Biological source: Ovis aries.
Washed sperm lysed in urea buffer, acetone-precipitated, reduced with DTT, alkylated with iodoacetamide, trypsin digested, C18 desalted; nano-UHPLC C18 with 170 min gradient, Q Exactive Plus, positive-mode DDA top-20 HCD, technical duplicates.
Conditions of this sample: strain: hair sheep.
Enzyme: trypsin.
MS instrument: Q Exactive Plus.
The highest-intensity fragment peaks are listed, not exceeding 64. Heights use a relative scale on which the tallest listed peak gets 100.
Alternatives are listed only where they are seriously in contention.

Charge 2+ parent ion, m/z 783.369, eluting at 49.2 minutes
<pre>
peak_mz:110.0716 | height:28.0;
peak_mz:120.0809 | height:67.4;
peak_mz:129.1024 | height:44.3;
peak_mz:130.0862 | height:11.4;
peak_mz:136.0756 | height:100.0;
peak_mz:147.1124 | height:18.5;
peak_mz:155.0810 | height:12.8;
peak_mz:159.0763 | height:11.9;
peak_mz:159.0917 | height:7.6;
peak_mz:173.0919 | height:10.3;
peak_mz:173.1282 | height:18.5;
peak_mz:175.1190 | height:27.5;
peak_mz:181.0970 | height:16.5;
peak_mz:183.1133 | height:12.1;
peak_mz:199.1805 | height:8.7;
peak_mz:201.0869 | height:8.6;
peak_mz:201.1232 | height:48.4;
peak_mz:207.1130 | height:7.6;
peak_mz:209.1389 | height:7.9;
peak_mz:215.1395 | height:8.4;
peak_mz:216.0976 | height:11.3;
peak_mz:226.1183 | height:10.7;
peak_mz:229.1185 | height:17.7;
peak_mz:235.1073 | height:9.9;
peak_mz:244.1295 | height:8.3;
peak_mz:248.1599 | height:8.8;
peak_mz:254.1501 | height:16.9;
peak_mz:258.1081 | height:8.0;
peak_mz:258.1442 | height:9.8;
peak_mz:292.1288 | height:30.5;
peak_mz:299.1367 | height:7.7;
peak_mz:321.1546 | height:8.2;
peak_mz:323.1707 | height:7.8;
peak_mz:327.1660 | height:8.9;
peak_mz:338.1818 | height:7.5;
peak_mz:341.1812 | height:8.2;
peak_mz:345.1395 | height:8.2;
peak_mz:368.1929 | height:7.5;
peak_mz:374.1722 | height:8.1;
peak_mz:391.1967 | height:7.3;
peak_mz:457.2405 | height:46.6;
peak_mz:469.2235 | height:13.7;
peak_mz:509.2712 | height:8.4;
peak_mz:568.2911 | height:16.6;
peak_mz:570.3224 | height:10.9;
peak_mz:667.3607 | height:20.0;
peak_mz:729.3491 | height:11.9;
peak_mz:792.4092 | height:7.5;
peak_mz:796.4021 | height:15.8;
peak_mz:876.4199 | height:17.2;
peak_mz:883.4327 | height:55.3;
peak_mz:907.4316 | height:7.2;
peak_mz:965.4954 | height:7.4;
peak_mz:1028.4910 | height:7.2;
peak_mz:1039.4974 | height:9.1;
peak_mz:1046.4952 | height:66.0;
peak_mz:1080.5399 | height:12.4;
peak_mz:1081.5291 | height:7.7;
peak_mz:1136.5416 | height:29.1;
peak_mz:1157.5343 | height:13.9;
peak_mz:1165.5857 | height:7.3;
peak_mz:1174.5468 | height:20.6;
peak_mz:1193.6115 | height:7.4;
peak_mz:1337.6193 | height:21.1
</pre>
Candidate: EVYQYSEVVMYR
Confidence: firm, 99%
Mods: none; Intensity explained: 45%; Bond coverage: 10 of 11; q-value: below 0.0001; Neutral mass: 1564.723 Da
Identified fragments: {"imm Y": 136.0756, "y8": 1046.4952, "y7": 883.4327, "a2": 201.1232, "int YQ": 292.1288, "y1": 175.1190, "y10": 1337.6193, "y9": 1174.5468, "y5": 667.3607, "b2": 229.1185, "y4": 568.2911, "y6": 796.4021, "y9-NH3": 1157.5343, "y3": 469.2235, "y2-NH3": 321.1546, "b3-H2O": 374.1722, "y2": 338.1818, "int VYQ": 391.1967, "y8-H2O": 1028.4910}